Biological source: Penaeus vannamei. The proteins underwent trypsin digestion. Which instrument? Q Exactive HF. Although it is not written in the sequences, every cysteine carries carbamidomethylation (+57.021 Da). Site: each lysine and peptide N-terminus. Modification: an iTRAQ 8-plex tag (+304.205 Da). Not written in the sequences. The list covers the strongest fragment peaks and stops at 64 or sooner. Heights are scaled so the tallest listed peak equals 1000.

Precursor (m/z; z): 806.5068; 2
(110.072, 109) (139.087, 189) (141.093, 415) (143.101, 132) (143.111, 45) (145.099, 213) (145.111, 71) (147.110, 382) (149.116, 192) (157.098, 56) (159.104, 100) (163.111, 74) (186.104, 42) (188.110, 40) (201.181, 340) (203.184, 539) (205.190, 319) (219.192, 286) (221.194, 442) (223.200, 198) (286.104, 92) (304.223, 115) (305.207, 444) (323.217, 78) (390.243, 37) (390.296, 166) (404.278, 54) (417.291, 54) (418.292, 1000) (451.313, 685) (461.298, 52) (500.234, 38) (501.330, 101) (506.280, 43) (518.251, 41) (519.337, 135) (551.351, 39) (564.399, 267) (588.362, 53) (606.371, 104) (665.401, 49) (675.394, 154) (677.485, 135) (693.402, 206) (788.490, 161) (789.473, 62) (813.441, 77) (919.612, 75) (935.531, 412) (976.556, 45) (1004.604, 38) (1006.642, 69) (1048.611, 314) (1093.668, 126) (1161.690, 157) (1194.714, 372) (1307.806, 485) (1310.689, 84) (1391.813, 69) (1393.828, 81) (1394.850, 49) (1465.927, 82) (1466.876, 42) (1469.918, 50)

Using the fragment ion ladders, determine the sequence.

Precursor m/z 806.5068 at 2+ works out to 1610.999 Da neutral mass.

We read the y series from the C-terminus, starting from water plus a proton (19.018):
y1 451.313: +432.295 = K(+304.21)
y2 564.399: +113.086 = L/I
y3 677.485: +113.086 = L/I
y5 919.612: +242.127 = a gap (could be E + L/I, in either order)
y6 1006.642: +87.030 = S
y7 1093.668: +87.026 = S
y8 1194.714: +101.046 = T
From the last y ion up to MH+: 417.29 = L/I with the terminal +304.21

b ions read from the N-terminal end; the starting point is a proton (1.007):
b1 418.292: +417.285 = L/I with the terminal +304.21
b2 519.337: +101.045 = T
b3 606.371: +87.034 = S
b4 693.402: +87.031 = S
b6 935.531: +242.129 = a gap (could be E + L/I, in either order)
b7 1048.611: +113.080 = L/I
b8 1161.690: +113.079 = L/I
From the final b ion to the full peptide (MH+, water subtracted): 432.31 = K(+304.21)

From these steps alone: LTSS<gap 242.129>LLK. I and L are not distinguished.

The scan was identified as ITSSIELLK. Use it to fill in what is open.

- IE: calculated 242.127, observed 242.129
The peptide's calculated mass is 1611.007 Da.

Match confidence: almost certain
Fragment annotation:
mz,ion
390.296,a1
418.292,b1
451.313,y1
501.330,b2-H2O
519.337,b2
564.399,y2
588.362,b3-H2O
606.371,b3
675.394,b4-H2O
677.485,y3
693.402,b4
788.490,b5-H2O
919.612,y5
935.531,b6
1006.642,y6
1048.611,b7
1093.668,y7
1161.690,b8
1194.714,y8